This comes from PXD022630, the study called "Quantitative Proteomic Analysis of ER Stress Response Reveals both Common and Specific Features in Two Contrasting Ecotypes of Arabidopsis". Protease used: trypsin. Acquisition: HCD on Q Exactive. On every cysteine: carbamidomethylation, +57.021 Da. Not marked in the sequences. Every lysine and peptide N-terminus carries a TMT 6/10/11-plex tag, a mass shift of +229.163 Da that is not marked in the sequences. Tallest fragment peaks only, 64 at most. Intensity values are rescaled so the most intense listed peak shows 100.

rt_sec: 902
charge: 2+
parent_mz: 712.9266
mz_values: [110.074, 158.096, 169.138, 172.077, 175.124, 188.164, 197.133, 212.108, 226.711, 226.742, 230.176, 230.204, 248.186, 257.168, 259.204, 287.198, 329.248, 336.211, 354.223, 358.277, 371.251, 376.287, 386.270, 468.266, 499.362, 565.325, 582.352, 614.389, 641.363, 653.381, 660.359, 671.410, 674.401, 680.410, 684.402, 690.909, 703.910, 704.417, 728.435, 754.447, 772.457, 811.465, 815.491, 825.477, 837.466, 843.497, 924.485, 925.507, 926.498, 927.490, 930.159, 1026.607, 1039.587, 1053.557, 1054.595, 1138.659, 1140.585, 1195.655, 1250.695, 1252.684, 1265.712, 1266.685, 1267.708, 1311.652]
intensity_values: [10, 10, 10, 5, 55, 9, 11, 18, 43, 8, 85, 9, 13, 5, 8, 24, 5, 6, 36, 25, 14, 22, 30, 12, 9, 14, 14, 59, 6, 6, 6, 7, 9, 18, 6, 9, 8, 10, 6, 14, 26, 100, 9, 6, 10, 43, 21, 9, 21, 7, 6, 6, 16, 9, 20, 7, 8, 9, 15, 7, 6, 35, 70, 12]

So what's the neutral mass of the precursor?
Neutral mass = 2 × (m/z − 1.00728) = 1423.839 Da.

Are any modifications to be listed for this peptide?
Yes. To report: deamidation on N4.

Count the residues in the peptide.
It contains 12 residues.

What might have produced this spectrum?
GVIN[Deamidated]GTAPNPVR
Reliability: fairly confident

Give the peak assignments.
158.10 = y1-NH3, 169.14 = internal PV-CO, 175.12 = y1, 197.13 = internal PV, 212.11 = internal PN, 230.18 = intact tag, 257.17 = y2-NH3, 259.20 = a1, 287.20 = b1, 354.22 = y3-NH3, 358.28 = a2, 371.25 = y3, 386.27 = b2, 468.27 = y4-NH3, 499.36 = b3, 565.33 = y5-NH3, 582.35 = y5, 614.39 = b4, 653.38 = y6, 671.41 = b5, 703.91 = precursor-H2O++, 704.42 = precursor-NH3++, 754.45 = y7, 772.46 = b6, 811.47 = y8, 825.48 = b7-H2O, 843.50 = b7, 926.50 = y9, 927.49 = y9 iso1, 1026.61 = a9, 1039.59 = y10, 1054.60 = b9, 1138.66 = y11, 1250.70 = b11

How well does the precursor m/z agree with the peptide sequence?
Theory gives m/z 712.9066; the error is then +28.1 ppm.